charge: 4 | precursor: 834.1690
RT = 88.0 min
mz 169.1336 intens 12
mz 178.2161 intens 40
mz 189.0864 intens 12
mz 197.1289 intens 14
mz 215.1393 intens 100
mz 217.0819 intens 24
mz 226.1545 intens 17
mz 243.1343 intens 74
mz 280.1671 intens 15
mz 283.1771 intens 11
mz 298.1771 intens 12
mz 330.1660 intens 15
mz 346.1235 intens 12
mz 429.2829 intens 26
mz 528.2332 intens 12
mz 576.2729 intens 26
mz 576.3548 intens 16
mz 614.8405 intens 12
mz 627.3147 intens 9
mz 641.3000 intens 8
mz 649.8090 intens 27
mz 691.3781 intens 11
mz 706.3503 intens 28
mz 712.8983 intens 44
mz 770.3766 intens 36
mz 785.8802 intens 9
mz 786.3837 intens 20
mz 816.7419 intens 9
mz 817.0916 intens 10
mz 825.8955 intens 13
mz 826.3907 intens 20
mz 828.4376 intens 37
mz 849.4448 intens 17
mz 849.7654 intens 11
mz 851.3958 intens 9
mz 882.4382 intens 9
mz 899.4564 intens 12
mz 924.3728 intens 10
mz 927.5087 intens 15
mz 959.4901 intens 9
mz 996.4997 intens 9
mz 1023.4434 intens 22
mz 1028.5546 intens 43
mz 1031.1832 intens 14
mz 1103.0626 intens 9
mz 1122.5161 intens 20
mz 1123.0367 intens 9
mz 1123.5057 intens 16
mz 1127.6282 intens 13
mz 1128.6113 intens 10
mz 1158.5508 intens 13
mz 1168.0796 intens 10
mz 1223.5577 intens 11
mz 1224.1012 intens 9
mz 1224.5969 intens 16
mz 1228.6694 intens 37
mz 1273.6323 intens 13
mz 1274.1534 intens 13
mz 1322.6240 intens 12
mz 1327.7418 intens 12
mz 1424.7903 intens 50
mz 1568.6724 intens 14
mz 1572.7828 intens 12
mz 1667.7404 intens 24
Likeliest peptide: LESEETVVLEAHDAN(+0.98)GDVPVTVTVHDFPGKK (80%)
Peak assignments: 169.1336 is int(VP-CO), 189.0864 is int(ES-CO), 197.1289 is int(VP), 215.1393 is a2, 217.0819 is int(ES), 243.1343 is b2, 280.1671 is y5-NH3^2+, 283.1771 is int(PGK), 298.1771 is int(PVT), 330.1660 is b3, 346.1235 is int(ESE), 429.2829 is y4, 576.3548 is y5, 614.8405 is y11^2+, 691.3781 is y6, 712.8983 is y13^2+, 828.4376 is y7, 849.4448 is y24^3+, 927.5087 is y8, 1028.5546 is y9, 1031.1832 is y29^3+, 1103.0626 is y21^2+, 1127.6282 is y10, 1224.1012 is y23^2+, 1224.5969 is y23^2+ M+1, 1228.6694 is y11, 1327.7418 is y12, 1424.7903 is y13

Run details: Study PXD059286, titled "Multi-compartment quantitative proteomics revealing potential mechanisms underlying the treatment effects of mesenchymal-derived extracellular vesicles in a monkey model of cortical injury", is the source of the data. The biological source of the sample is Macaca mulatta. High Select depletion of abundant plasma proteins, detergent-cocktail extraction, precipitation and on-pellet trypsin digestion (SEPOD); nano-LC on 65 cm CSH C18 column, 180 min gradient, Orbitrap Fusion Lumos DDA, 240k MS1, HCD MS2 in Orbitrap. Recorded for this sample: material: depleted plasma; health: cortical injury of primary motor cortex; time: 14 days after injury (before second infusion). Digested with trypsin. The peptide ions were fragmented by HCD; the mass spectrometer was Orbitrap Fusion Lumos.